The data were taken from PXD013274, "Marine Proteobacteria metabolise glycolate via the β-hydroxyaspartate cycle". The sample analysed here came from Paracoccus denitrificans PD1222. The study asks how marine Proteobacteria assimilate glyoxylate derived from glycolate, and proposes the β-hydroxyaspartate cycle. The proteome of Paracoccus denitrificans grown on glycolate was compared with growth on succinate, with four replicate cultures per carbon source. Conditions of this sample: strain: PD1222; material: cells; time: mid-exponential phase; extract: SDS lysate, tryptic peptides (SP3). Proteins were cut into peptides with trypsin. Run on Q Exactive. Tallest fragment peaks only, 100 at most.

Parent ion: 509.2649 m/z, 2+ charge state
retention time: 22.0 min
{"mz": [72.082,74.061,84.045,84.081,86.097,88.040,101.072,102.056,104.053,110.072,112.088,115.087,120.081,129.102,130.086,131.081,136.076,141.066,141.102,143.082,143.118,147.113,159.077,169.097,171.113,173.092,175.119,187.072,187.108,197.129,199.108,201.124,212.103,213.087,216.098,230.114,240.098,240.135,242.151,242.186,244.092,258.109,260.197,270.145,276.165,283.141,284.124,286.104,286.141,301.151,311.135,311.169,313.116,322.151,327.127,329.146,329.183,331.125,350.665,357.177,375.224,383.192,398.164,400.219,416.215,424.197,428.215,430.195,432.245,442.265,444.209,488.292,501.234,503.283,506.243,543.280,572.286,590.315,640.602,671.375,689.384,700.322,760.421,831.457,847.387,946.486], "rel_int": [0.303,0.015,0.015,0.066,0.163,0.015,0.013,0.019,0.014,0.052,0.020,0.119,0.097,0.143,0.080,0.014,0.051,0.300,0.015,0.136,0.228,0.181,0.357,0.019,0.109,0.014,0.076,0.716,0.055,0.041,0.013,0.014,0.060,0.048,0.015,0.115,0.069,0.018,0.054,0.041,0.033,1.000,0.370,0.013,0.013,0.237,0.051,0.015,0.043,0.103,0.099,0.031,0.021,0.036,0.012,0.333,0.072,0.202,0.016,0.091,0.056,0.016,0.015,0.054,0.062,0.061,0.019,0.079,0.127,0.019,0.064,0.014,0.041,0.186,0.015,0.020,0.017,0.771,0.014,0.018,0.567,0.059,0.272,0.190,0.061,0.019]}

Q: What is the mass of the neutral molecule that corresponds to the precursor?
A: The calculation (m/z − 1.00728) × 2 returns 1016.515 Da.

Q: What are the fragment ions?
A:
y1	147.11
y2	260.20
y3	375.22
y4	432.25
y5	503.28
y6	590.32
y7	689.38
y8	760.42
y9	831.46
y10	946.49
b2	187.07
b3	258.11
b4	329.15
b5	428.22
y1-H2O	129.10
y1-NH3	130.09
y2-H2O	242.19
y7-H2O	671.38
b3-H2O	240.10
b4-H2O	311.14
a2	159.08
a3	230.11
a4	301.15
a5	400.22
internal-AA-CO	115.09
internal-AA	143.08
internal-AV-CO	143.12
internal-VS-H2O	169.10
internal-AV	171.11
internal-VS	187.11
internal-SAG	216.10
internal-AAV	242.15
internal-AGD	244.09
internal-GDI	286.14
internal-AAVS	329.18
internal-SAGD	331.13
internal-DAAV	357.18
imm V	72.08
imm K-NH3	84.08
imm L/I	86.10
imm D	88.04

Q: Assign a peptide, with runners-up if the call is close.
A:
#1 ADAAVSAGDIK (firm)